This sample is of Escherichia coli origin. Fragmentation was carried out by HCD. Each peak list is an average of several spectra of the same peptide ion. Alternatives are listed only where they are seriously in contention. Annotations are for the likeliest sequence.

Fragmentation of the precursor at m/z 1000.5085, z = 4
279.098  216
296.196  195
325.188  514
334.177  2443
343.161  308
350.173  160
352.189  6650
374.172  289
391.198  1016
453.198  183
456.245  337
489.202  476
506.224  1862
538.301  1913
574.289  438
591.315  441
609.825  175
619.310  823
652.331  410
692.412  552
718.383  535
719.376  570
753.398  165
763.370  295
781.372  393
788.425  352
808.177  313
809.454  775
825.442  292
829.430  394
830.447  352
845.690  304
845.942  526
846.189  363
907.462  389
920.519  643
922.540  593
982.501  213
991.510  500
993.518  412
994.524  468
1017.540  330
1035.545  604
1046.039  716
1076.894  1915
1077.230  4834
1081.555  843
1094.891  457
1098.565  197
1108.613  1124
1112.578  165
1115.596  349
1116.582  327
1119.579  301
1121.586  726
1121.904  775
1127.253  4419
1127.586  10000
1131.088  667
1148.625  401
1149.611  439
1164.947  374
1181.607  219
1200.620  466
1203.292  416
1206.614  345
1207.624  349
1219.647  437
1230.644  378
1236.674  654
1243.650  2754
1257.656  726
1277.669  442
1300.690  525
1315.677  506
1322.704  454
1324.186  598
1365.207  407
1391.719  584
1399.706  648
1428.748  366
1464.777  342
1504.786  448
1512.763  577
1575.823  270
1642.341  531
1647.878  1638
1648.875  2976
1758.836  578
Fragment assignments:
374.17 b3-NH3
391.20 b3
453.20 int PPEE
489.20 b4-NH3
506.22 b4
591.32 a5
619.31 b5
652.33 int PPEEAK
692.41 y5
788.43 y13 2+
920.52 y7
1017.54 y17 2+
1035.55 y8
1046.04 y18 2+
1081.56 y19 2+
1127.59 y30 3+
1131.09 y20 2+
1148.63 y9
1149.61 y9 isotope
1277.67 y10
1300.69 y23 2+
1365.21 y24 2+
1391.72 y11
1399.71 b12
1464.78 y26 2+
1504.79 y12
1512.76 b13
1575.82 y13
1642.34 y29 2+
Shortlist:
1. NLYDLPPEEAKEIPQ[Deamidated]VAGSLEEALNELDLDREFLK: 98%
Matched intensity: 34%